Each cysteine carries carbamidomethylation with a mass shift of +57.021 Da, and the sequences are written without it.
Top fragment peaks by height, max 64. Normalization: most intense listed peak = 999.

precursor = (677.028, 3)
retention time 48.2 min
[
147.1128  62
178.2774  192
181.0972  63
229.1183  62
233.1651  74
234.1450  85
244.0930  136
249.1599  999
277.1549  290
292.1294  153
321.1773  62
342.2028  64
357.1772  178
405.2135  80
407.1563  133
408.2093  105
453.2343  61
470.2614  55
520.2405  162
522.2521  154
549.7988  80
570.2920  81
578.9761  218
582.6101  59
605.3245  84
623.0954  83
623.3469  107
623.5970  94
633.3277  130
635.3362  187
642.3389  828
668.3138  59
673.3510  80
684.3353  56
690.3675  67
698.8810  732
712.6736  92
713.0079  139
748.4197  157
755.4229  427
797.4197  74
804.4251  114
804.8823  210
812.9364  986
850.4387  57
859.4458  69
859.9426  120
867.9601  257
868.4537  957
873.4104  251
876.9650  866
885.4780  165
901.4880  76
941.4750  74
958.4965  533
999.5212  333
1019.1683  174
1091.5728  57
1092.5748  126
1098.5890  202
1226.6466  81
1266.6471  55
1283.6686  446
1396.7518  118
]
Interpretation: IYQDLLGQVNHLLNSSSK
Confidence: firm
Modifications: none
Elemental formula: C89H145N25O29
Calculated mass: 2028.0640 Da
Bonds covered: 17 of 17
From protein: SCL-interrupting locus protein (STIL, Q15468)
Location: 937-954
Protein's organism: Homo sapiens
Residues whose order the peaks leave open: none
Explained peaks:
[
147.1128  62 y1
178.2774  192 none
181.0972  63 none
229.1183  62 int DL
233.1651  74 none
234.1450  85 y2
244.0930  136 int QD
249.1599  999 a2
277.1549  290 b2
292.1294  153 int YQ
321.1773  62 y3
342.2028  64 int DLL
357.1772  178 int QDL
405.2135  80 b3
407.1563  133 int YQD
408.2093  105 y4
453.2343  61 none
470.2614  55 int QDLL
520.2405  162 b4
522.2521  154 y5
549.7988  80 y10²⁺
570.2920  81 none
578.9761  218 none
582.6101  59 none
605.3245  84 none
623.0954  83 none
623.3469  107 none
623.5970  94 none
633.3277  130 b5
635.3362  187 y6
642.3389  828 y12²⁺
668.3138  59 none
673.3510  80 none
684.3353  56 none
690.3675  67 y13-NH3²⁺
698.8810  732 y13²⁺
712.6736  92 none
713.0079  139 none
748.4197  157 y7
755.4229  427 y14²⁺
797.4197  74 none
804.4251  114 y15-NH3²⁺
804.8823  210 none
812.9364  986 y15²⁺
850.4387  57 none
859.4458  69 none
859.9426  120 none
867.9601  257 y16-H2O²⁺
868.4537  957 y8-NH3
873.4104  251 none
876.9650  866 y16²⁺
885.4780  165 y8
901.4880  76 none
941.4750  74 none
958.4965  533 y17²⁺
999.5212  333 y9
1019.1683  174 none
1091.5728  57 none
1092.5748  126 none
1098.5890  202 y10
1226.6466  81 y11
1266.6471  55 y12-NH3
1283.6686  446 y12
1396.7518  118 y13
]

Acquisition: Species listed for the study: Homo sapiens and Mus musculus. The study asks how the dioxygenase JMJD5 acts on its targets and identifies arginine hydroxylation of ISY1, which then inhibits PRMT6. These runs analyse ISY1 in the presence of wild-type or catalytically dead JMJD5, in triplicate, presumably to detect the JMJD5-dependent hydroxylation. The sample: genotype: JMJD5 catalytically dead mutant. Digest: trypsin. Fragmentation was carried out by HCD, with Orbitrap Fusion Lumos as the instrument.